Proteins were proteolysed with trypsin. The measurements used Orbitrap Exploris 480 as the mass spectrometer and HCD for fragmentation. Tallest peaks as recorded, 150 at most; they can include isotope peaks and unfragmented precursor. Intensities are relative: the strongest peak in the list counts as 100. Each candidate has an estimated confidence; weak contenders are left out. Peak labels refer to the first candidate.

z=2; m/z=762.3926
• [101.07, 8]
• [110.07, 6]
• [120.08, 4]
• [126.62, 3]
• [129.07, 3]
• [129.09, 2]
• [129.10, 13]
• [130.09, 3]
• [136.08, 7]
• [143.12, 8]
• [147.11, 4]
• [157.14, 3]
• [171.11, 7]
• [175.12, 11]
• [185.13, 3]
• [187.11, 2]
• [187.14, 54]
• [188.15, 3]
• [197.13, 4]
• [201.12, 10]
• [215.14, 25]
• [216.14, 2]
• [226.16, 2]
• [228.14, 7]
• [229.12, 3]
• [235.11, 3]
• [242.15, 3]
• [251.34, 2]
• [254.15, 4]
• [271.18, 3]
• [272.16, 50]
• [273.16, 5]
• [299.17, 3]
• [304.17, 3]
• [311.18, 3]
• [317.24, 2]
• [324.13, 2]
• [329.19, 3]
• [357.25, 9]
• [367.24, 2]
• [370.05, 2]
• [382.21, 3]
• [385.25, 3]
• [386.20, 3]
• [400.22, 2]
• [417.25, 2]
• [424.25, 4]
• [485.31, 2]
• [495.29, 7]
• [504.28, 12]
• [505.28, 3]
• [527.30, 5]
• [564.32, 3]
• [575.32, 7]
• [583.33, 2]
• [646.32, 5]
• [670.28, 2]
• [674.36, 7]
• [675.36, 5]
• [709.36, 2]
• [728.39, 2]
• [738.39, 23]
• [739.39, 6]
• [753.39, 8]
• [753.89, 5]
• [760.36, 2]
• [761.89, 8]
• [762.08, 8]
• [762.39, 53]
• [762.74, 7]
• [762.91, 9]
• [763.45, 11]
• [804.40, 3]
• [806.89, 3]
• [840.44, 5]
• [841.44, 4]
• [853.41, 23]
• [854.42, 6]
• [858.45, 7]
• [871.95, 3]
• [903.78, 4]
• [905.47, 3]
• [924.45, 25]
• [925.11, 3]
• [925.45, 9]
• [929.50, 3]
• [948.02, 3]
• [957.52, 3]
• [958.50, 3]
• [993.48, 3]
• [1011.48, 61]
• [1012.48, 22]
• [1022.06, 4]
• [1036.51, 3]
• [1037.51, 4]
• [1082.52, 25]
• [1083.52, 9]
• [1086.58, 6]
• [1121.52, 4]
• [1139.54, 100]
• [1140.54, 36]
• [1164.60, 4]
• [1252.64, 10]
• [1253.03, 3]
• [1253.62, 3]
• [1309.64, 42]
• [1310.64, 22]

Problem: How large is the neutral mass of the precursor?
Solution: By the relation M = (m/z − 1.00728) × 2, M is 1522.771 Da.

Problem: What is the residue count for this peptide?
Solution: It contains 15 residues.

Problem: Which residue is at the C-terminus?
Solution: Arginine, written R.

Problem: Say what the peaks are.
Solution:
| m/z | ion |
|---|---|
| 175.12 | y1 +R |
| 304.17 | y2 +E |
| 417.25 | y3 +L |
| 504.28 | y4 +S |
| 575.32 | y5 +A |
| 738.39 | y6 +Y |
| 853.41 | y7 +D |
| 924.45 | y8 +A |
| 1011.48 | y9 +S |
| 1082.52 | y10 +A |
| 1139.54 | y11 +G |
| 1309.64 | y13 +GL |
| 215.14 | b2 +TL |
| 272.16 | b3 +G |
| 385.25 | b4 +L |
| 400.22 | y3-NH3 |
| 1121.52 | y11-H2O |
| 646.32 | y13-H2O++ |
| 197.13 | b2-H2O |
| 254.15 | b3-H2O |
| 367.24 | b4-H2O |
| 424.25 | b5-H2O |
| 495.29 | b6-H2O |
| 187.14 | a2 |
| 357.25 | a4 |
| 753.39 | parent-H2O++ |
| 762.39 | parent++ |
| 101.07 | int GA-CO |
| 129.07 | int GA |
| 143.12 | int LG-CO |
| 171.11 | int LG |
| 201.12 | int SL |
| 228.14 | int GLG |
| 235.11 | int YA |
| 242.15 | int LGA |
| 299.17 | int GLGA |
| 136.08 | imm. Y |
| 188.15 | a2 isotope |
| 216.14 | b2 isotope |
| 273.16 | b3 isotope |
| 505.28 | y4 isotope |
| 739.39 | y6 isotope |
| 854.42 | y7 isotope |
| 925.45 | y8 isotope |
| 1012.48 | y9 isotope |
| 1083.52 | y10 isotope |
| 1140.54 | y11 isotope |
| 1310.64 | y13 isotope |

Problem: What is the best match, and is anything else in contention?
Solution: TLGLGASADYASLER (prob. 99%)

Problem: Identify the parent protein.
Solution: Putative pyruvate, phosphate dikinase regulatory protein (DEACI_1287, A0A8S0X271), residues 214 to 228.

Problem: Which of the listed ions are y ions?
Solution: y1, y2, y3, y4, y5, y6, y7, y8, y9, y10, y11 and y13.

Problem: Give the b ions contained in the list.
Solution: b2, b3 and b4.